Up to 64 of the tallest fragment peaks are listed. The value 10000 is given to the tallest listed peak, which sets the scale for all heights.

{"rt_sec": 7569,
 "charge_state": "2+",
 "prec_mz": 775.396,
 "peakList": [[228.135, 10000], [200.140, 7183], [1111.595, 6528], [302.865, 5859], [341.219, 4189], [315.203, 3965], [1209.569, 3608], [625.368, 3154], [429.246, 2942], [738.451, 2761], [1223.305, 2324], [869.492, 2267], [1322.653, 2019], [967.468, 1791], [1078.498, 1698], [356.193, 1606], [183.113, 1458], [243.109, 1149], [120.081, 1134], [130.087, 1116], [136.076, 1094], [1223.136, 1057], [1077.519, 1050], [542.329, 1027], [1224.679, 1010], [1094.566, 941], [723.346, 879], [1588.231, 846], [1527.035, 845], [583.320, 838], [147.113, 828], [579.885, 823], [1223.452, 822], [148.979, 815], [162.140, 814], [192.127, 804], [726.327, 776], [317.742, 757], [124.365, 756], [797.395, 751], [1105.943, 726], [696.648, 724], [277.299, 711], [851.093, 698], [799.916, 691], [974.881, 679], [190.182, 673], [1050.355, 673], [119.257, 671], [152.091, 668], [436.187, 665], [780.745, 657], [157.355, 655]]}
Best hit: NLINQMLT[Phospho]INPAK (confident)
Modified residues: phosphorylation on T8
Elemental formula: C64H113N18O22PS
Theoretical neutral mass: 1548.7735 Da
Cleavages seen: 8 of 12
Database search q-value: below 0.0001
Precursor neutral mass: 1548.777 Da
Order not fixed by the main ion series: N1-L2, N4-Q5, M6-L7, P11-A12
Peaks accounted for:
mz,ion
130.09,y1-NH3
147.11,y1
200.14,a2
228.14,b2
243.11,int NQ
315.20,y3
341.22,b3
356.19,int INQ
429.25,y4
542.33,y5
583.32,b5
625.37,y6-H3PO4
723.35,y6
738.45,y7-H3PO4
869.49,y8-H3PO4
967.47,y8
1077.52,y9-H2O
1078.50,y9-NH3
1111.60,y10-H3PO4
1209.57,y10
1224.68,y11-H3PO4
1322.65,y11

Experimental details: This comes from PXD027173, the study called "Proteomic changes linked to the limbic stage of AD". In terms of species, the sample is from Homo sapiens. Recorded for this sample: material: brain tissue, entorhinal cortex; clinical group: Alzheimer's disease (Braak stage III-IV); extract: Fe(III)-IMAC phosphopeptide enrichment. The digest was prepared with trypsin. Fragmentation was carried out by HCD, with Q Exactive HF as the instrument.